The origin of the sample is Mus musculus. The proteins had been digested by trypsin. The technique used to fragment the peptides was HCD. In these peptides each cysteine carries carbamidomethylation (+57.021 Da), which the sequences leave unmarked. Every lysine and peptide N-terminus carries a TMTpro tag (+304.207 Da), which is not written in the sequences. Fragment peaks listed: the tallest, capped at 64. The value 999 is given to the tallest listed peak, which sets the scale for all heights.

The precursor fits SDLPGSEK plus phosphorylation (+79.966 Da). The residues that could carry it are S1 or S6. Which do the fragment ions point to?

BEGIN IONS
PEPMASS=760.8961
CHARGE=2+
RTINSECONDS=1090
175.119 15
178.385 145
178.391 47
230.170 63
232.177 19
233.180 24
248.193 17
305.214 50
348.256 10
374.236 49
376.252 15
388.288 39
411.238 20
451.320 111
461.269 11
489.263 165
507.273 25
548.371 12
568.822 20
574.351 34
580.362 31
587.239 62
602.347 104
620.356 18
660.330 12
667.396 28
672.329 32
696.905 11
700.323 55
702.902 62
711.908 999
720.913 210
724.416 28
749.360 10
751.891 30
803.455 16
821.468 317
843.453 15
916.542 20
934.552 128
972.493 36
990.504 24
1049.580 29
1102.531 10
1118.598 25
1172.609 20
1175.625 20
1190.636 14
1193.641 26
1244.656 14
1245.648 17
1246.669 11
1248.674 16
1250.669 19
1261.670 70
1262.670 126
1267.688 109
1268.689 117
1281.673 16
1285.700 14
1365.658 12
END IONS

The modification sits at S1, so the peptide is S(ph)DLPGSEK. Putting the modification on S1 matches b2 at 587.239, y5 at 821.468 and y6 at 934.552; putting it on S6 does not.

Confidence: 99%
What each peak is:
451.320	y1
580.362	y2
667.396	y3
724.416	y4
821.468	y5
411.238	y5++
934.552	y6
1049.580	y7
587.239	b2
700.323	b3
803.455	y5-H2O
916.542	y6-H2O
489.263	b2-H3PO4
602.347	b3-H3PO4
843.453	b6-H3PO4
972.493	b7-H3PO4
672.329	a3
711.908	prec-H3PO4++
751.891	prec-H2O++
305.214	tag ion